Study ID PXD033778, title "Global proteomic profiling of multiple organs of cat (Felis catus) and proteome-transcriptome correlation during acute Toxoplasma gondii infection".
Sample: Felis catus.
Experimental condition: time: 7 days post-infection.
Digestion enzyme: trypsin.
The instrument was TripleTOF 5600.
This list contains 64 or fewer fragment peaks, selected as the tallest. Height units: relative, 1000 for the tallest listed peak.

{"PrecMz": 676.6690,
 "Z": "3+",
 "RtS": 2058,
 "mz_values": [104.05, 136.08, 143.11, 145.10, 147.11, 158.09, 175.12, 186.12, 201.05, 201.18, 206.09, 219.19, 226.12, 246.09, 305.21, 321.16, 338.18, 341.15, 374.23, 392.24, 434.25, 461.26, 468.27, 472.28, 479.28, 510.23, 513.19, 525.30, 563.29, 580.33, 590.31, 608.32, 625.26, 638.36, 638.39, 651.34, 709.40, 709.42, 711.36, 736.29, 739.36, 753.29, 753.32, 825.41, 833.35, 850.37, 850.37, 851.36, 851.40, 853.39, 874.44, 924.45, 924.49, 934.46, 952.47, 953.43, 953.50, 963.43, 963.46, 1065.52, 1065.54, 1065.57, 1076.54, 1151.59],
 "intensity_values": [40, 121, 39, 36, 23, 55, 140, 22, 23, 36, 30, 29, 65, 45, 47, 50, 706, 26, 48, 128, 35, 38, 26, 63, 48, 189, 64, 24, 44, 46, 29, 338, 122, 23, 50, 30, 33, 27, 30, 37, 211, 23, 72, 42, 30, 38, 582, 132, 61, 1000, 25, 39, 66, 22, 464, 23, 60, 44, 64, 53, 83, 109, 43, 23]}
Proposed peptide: (+304.21)-SSEMNVLIPQDGDYR
Confidence: 0.99
Elemental formula: C79[13C]7H138N23[15N]O30S
Precursor mass error: -4.2 ppm
Cleavages seen: 13 of 14
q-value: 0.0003
From protein: Adenylyl cyclase-associated protein (CAP2, A0ABI7YY55)
Marked peaks:
853.39: b_5
338.18: y_2
850.37: y_7
952.47: b_6
608.32: b_3
739.36: b_4
510.23: y_4
175.12: y_1
392.24: b_1
625.26: y_5
136.08: imm Y
1065.54: b_7
753.32: y_6
226.12: internal-PQ
963.46: y_8
513.19: internal-PQDGD
158.09: y_1-NH3
321.16: y_2-NH3
479.28: b_2
305.21: tag ion
580.33: a_3
246.09: internal-MN
1076.54: y_9
825.41: a_5
104.05: imm M
461.26: b_2-H2O
736.29: y_6-NH3
711.36: a_4
833.35: y_7-NH3
590.31: b_3-H2O
934.46: b_6-H2O